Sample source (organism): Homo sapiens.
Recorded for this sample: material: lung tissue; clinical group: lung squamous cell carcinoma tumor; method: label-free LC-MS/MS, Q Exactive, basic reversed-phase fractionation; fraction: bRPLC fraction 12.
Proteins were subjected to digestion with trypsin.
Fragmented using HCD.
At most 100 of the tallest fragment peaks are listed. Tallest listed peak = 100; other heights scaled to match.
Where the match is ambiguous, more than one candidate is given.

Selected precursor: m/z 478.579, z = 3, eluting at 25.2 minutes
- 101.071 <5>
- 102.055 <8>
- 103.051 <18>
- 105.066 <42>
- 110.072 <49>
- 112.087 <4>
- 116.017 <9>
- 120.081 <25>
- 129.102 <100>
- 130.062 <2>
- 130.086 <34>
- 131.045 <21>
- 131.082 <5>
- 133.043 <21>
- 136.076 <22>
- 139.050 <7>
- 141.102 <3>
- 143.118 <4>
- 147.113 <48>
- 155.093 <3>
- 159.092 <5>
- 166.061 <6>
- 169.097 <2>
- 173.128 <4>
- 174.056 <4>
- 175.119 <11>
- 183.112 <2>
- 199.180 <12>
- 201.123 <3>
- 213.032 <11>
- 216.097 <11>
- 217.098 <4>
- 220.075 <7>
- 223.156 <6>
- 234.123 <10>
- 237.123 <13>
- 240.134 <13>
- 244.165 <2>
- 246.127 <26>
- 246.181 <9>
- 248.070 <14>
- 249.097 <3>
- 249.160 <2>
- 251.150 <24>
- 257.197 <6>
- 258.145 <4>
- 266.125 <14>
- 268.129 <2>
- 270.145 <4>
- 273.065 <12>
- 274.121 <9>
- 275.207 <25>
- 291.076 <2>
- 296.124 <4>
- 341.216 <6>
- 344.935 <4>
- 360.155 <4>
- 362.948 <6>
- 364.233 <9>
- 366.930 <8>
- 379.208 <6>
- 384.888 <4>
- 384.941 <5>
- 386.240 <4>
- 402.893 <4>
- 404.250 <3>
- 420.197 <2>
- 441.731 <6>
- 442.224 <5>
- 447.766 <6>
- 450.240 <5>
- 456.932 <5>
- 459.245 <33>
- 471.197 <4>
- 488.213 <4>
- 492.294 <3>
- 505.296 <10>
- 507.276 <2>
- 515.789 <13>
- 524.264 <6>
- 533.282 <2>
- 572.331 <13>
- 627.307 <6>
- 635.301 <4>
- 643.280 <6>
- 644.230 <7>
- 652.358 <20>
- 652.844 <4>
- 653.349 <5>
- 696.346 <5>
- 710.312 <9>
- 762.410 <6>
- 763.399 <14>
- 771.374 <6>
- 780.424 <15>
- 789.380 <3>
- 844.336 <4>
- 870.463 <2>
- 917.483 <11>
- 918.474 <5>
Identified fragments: 147.113 (y1); 275.207 (y2); 404.250 (y3); 505.296 (y4); 780.424 (y6); 917.483 (y7); 459.245 (y7^2); 515.789 (y8^2); 572.331 (y9^2); 131.045 (b1); 291.076 (b2); 129.102 (y1-H2O); 130.086 (y1-NH3); 257.197 (y2-H2O); 386.240 (y3-H2O); 762.410 (y6-H2O); 763.399 (y6-NH3); 450.240 (y7-H2O^2); 507.276 (y8-NH3^2); 273.065 (b2-H2O); 635.301 (b10-H2O^2); 103.051 (a1); 364.233 (int. LLH); 379.208 (int. LHQ); 492.294 (int. LLHQ); 524.264 (int. C(cam)LLH); 101.071 (imm. Q); 102.055 (imm. E); 110.072 (imm. H); 120.081 (imm. F); 133.043 (imm. C(cam))
Matches:
* (carb)-SC(cam)LLHQFTEKK | 99%
Explained intensity: 52%; Residues the ladder does not order: Q6-F7